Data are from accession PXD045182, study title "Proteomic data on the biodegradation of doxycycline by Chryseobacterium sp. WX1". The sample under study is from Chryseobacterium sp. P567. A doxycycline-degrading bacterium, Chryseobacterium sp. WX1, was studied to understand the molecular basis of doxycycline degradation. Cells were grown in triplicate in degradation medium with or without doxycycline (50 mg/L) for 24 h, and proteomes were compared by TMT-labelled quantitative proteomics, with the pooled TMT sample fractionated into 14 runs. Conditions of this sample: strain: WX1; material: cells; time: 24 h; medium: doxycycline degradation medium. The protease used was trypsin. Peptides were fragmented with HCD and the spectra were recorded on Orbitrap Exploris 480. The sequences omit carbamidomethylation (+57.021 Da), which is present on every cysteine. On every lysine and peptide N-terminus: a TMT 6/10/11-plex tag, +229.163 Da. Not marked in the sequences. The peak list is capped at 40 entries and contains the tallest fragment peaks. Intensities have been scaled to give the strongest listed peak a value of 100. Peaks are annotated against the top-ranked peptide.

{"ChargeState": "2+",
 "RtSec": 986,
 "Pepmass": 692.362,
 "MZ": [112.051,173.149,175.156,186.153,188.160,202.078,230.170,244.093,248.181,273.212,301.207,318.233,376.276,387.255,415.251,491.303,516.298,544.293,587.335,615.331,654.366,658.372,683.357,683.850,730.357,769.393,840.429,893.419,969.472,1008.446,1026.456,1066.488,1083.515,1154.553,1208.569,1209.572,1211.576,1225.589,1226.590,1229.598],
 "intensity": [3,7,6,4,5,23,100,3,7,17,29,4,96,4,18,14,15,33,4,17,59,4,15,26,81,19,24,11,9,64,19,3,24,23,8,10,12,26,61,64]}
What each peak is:
- 376.276: y_1 +K
- 491.303: y_2 +D
- 654.366: y_3 +Y
- 769.393: y_4 +D
- 840.429: y_5 +A
- 969.472: y_6 +E
- 1083.515: y_7 +N
- 301.207: b_1 +A
- 415.251: b_2 +N
- 544.293: b_3 +E
- 615.331: b_4 +A
- 730.357: b_5 +D
- 893.419: b_6 +Y
- 1008.446: b_7 +D
- 1066.488: y_7-NH3
- 273.212: a_1
- 387.255: a_2
- 516.298: a_3
- 587.335: a_4
- 683.357: p-H2O++
- 683.850: p-NH3++
- 244.093: internal NE
- 230.170: whole tag
Ranking:
#1 ANEADYDK (firm)
Mods: only the fixed ones
Formula: C54[13C]8H96N12[15N]2O21
Calculated monoisotopic mass: 1382.7084 Da
Explained intensity: 71%
Bond coverage: 7 of 7
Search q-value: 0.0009
Peptide ends: one end was not made by the enzyme
Residues whose order the peaks leave open: none